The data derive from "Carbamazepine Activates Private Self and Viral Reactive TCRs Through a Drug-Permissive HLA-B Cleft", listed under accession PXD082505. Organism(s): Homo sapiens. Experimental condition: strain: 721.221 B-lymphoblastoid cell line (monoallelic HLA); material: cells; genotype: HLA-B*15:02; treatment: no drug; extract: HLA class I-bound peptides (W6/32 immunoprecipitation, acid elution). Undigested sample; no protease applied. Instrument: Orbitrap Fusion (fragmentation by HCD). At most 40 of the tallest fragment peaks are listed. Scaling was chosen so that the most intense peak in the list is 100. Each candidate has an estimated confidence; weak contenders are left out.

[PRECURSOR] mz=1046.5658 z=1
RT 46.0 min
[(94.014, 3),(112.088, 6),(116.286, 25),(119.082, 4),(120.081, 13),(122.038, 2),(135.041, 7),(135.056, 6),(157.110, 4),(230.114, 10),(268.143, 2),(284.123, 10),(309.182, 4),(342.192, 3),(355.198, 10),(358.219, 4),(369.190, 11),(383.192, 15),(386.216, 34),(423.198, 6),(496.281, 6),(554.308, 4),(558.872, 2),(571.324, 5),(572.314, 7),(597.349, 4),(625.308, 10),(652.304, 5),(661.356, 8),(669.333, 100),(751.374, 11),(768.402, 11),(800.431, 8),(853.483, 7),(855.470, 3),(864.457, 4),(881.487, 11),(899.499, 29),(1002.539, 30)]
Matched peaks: 112.088 imm(R-NH3), 120.081 imm(F), 230.114 b2, 284.123 internal PAD, 358.219 a3, 383.192 internal PADV, 386.216 b3, 496.281 internal PADVI, 554.308 b5, 652.304 b6-NH3, 661.356 y6, 669.333 b6, 751.374 b7-NH3, 768.402 b7, 800.431 y7-NH3, 864.457 b8-NH3, 881.487 b8
Ranking:
* TQRPADVIF [0.99]
Modified residues: none | Chemical formula: C47H75N13O14 | Calculated monoisotopic mass: 1045.5556 Da | Explained intensity: 58% | Bonds covered: 6 of 8 | Source protein: DNA replication licensing factor MCM7 (MCM7, P33993) | Protein positions: 654-662 | Observed mass: 1045.559 Da | Order taken from the database: T1-Q2, P4-A5